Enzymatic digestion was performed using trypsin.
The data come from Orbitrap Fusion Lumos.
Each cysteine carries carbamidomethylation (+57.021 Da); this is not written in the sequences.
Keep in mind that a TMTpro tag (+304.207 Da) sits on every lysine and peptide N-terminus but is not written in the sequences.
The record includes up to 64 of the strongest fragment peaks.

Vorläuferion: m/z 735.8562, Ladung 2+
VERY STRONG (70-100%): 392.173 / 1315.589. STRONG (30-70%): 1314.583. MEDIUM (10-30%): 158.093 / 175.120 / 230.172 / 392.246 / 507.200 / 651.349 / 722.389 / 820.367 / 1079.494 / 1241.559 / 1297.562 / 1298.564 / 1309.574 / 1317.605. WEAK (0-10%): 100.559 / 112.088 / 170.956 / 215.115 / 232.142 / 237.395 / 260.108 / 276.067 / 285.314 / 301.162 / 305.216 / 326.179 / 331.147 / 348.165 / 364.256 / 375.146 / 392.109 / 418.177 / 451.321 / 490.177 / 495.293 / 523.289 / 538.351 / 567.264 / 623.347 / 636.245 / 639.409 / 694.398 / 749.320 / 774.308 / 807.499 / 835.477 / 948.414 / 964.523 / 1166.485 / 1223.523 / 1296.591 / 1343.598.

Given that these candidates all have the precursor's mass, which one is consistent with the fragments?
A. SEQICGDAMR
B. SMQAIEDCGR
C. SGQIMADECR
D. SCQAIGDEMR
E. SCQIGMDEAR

SMQAIEDCGR (B). b and y ions matched in the spectrum: 3 for A, 15 for B, 3 for C, 3 for D and 3 for E.

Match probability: 99%
Labelled peaks:
m/z 112.088: Imm-R-NH3
m/z 158.093: y1-NH3
m/z 175.120: y1
m/z 215.115: y2-NH3
m/z 232.142: y2
m/z 260.108: internal MQ
m/z 276.067: internal DC
m/z 305.216: whole tag
m/z 331.147: internal MQA
m/z 364.256: a1
m/z 375.146: y3-NH3
m/z 392.173: y3
m/z 392.246: b1
m/z 490.177: y4-NH3
m/z 495.293: a2
m/z 507.200: y4
m/z 523.289: b2
m/z 623.347: a3
m/z 636.245: y5
m/z 651.349: b3
m/z 722.389: b4
m/z 749.320: y6
m/z 820.367: y7
m/z 835.477: b5
m/z 948.414: y8
m/z 964.523: b6
m/z 1296.591: b9